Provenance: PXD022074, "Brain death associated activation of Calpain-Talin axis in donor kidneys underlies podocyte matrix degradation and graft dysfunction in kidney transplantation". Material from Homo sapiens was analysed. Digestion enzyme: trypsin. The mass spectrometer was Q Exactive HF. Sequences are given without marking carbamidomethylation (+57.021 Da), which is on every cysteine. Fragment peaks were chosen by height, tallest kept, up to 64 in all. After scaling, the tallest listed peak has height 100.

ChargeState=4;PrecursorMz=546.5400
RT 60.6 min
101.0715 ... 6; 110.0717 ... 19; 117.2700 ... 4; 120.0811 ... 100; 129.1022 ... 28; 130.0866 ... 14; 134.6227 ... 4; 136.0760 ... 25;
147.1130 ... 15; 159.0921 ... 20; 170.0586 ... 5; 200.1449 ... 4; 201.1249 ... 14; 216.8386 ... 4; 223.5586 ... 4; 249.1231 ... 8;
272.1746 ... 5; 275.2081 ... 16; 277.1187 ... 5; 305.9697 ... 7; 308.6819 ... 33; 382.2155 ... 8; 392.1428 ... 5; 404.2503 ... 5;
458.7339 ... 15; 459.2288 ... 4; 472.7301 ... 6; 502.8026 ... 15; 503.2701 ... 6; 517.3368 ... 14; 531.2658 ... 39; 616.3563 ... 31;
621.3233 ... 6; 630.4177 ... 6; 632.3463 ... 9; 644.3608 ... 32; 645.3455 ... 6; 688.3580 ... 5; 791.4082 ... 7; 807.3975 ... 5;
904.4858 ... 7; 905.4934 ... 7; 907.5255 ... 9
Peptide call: YRGPGIFEDLQNYILEKK [90%]
PTMs: none
Monoisotopic mass: 2182.1423 Da
Precursor mass error: -5.2 ppm
Bond coverage: 10 of 17
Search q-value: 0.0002
Species: Homo sapiens
Neutral mass: 2182.131 Da
Residues whose order the peaks leave open: Y1-G5, D9-Q11, N12-Y13
Peaks accounted for: Imm-Q (101.0715) | Imm-F (120.0811) | y1-18 (129.1022) | y1-17 (130.0866) | Imm-Y (136.0760) | y1 (147.1130) | internal FE-28 (249.1231) | y2 (275.2081) | internal FE (277.1187) | internal FED (392.1428) | y3 (404.2503) | a5 (503.2701) | y4 (517.3368) | b5 (531.2658) | a6 (616.3563) | y5 (630.4177) | y10(2+) (632.3463) | b6 (644.3608) | y11-17(2+) (688.3580) | b7 (791.4082) | y7 (907.5255)